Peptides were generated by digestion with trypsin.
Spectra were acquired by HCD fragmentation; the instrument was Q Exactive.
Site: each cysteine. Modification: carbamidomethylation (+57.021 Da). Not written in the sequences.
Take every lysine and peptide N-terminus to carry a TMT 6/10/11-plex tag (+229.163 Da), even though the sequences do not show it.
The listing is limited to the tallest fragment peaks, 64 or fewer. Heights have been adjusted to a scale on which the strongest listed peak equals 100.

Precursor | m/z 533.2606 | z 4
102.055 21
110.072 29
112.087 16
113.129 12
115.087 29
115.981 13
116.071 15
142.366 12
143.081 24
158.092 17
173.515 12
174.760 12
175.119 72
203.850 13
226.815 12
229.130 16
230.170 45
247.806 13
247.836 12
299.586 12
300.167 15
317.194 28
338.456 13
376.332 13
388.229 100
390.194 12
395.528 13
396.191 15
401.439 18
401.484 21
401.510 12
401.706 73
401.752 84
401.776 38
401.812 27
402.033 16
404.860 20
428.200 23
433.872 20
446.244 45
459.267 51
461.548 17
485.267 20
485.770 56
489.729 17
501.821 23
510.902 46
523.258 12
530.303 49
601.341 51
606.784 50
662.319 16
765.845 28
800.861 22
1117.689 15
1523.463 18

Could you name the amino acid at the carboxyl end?
Arginine [R].

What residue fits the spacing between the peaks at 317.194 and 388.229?
Observed 71.035, residue mass 71.037, matched to alanine (A).

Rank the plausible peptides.
TDSECRPHSTEAAAAAAR
Certainty: 0.99

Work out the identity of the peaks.
102.06,Imm-E
110.07,Imm-H
112.09,Imm-R-17
115.09,int. AA-28
143.08,int. AA
158.09,y1-17
175.12,y1
229.13,y2-17
230.17,cleaved tag
300.17,y3-17
317.19,y3
388.23,y4
404.86,b8^3+
433.87,b9^3+
446.24,b2
459.27,y5
489.73,b6^2+
530.30,y6
601.34,y7
606.78,b8^2+
662.32,b4
800.86,b12^2+

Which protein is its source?
Chloride channel CLIC-like protein 1 (Clcc1, Q9WU61), residues 514 to 531.

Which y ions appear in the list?
y1, y3, y4, y5, y6 and y7.

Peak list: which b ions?
b2, b4, b6, b8, b9 and b12.

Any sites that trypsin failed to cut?
There are none.